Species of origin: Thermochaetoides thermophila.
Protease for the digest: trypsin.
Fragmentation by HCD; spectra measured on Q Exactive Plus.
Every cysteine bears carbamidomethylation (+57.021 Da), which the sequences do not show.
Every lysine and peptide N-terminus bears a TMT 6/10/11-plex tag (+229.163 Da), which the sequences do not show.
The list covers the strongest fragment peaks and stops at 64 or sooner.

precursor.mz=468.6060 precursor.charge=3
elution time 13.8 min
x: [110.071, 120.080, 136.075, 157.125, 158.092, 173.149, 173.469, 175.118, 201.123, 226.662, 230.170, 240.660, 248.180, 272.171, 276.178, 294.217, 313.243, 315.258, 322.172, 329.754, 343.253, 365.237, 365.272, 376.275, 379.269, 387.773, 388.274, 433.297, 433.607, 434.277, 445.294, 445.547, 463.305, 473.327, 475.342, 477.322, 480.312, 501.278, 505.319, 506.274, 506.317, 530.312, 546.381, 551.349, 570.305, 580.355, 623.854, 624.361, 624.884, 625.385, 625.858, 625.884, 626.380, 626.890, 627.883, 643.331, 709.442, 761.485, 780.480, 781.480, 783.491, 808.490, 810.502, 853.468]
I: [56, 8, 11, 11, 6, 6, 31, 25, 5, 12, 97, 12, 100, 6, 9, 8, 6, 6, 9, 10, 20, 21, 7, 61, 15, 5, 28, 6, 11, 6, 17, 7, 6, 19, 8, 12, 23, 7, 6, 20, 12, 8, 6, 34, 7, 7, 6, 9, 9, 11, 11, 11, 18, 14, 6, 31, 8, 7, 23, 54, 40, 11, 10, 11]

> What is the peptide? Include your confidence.
LHAPIHSIMR
Confidence: fairly high
Lower-ranked matches: nothing close

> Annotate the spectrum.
[(110.071, "imm H"), (158.092, "y1-NH3"), (175.118, "y1"), (230.170, "cleaved tag"), (240.660, "b2^2+"), (276.178, "b3^2+"), (315.258, "a1"), (322.172, "y5^2+"), (343.253, "b1"), (480.312, "b2"), (506.274, "y4"), (551.349, "b3"), (643.331, "y5"), (761.485, "b5"), (853.468, "y7")]

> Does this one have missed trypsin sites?
No.

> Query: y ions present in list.
y1, y4, y5 and y7.